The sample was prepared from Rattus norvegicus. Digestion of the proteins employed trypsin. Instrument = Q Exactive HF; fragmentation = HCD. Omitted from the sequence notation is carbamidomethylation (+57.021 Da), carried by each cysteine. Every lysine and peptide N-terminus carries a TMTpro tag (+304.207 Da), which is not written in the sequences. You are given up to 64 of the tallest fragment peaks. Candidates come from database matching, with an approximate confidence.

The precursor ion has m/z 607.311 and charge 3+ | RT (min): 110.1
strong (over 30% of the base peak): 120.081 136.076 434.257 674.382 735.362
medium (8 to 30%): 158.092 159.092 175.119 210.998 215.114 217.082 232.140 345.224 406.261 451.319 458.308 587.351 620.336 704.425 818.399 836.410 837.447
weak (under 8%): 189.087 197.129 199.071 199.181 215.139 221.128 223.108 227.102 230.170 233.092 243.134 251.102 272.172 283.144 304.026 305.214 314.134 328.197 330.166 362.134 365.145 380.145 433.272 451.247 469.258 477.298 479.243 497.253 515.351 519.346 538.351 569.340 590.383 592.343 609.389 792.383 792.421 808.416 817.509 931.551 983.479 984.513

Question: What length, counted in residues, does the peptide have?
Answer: It has 12 residues.

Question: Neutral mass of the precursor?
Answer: 1818.911 Da, from (m/z − 1.00728) × 3.

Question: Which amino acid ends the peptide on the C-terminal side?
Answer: R, arginine.

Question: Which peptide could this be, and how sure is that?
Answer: EWDTFYSEILGR
Match probability: 99%

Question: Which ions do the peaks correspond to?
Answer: 120.081 -> Imm-F; 136.076 -> Imm-Y; 158.092 -> y1-NH3; 159.092 -> Imm-W; 175.119 -> y1; 189.087 -> internal-DT-CO; 199.071 -> internal-DT-H2O; 215.114 -> y2-NH3; 215.139 -> internal-EI-CO; 217.082 -> internal-DT; 223.108 -> internal-YS-CO; 232.140 -> y2; 233.092 -> internal-YS-H2O; 243.134 -> internal-EI; 251.102 -> internal-YS; 305.214 -> whole tag; 328.197 -> y3-NH3; 330.166 -> internal-SEI; 345.224 -> y3; 362.134 -> internal-YSE-H2O; 380.145 -> internal-YSE; 406.261 -> a1; 434.257 -> b1; 458.308 -> y4; 569.340 -> y5-H2O; 587.351 -> y5; 592.343 -> a2; 620.336 -> b2; 674.382 -> y6; 735.362 -> b3; 808.416 -> a4; 818.399 -> b4-H2O; 836.410 -> b4; 837.447 -> y7; 983.479 -> b5; 984.513 -> y8

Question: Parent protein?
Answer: UDP-glucuronosyltransferase 2B2 (Ugt2b, P08541), residues 232 to 243; it is shared, with other genes numbering 2.

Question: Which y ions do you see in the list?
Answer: y1, y2, y3, y4, y5, y6, y7 and y8.